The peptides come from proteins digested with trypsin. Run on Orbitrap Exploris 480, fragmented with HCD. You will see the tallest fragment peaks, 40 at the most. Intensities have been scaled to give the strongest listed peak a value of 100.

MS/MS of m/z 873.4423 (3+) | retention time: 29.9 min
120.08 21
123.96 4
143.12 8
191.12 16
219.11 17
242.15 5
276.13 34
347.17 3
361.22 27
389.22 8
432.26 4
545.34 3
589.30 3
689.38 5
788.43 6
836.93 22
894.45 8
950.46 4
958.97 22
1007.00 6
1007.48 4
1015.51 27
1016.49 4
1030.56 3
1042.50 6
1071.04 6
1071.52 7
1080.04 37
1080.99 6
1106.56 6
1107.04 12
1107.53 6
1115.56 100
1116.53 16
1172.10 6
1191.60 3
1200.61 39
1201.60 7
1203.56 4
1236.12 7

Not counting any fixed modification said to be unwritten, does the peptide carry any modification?
No, none.

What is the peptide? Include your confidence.
FAGIAEIEDLRTVNGEDNEGNKVK
Assignment confidence: 99%

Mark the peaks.
545.34: y5, 788.43: y7, 1203.56: y11, 836.93: y15++, 894.45: y16++, 958.97: y17++, 1015.51: y18++, 1080.04: y19++, 1115.56: y20++, 1172.10: y21++, 1200.61: y22++, 1236.12: y23++, 219.11: b2, 276.13: b3, 389.22: b4, 589.30: b6, 950.46: y17-NH3++, 1007.00: y18-NH3++, 1071.04: y19-H2O++, 1106.56: y20-H2O++, 1107.04: y20-NH3++, 1191.60: y22-H2O++, 191.12: a2, 361.22: a4, 242.15: internal-AGI, 120.08: Imm-F

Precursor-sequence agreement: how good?
The calculated value is m/z 873.4401, and the resulting error is +2.6 ppm.

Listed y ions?
y5, y7, y11, y15, y16, y17, y18, y19, y20, y21, y22 and y23.

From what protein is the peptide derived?
DNA-directed RNA polymerase subunit beta' (rpoC, F0RA29, Cellulophaga lytica), residues 965 to 988.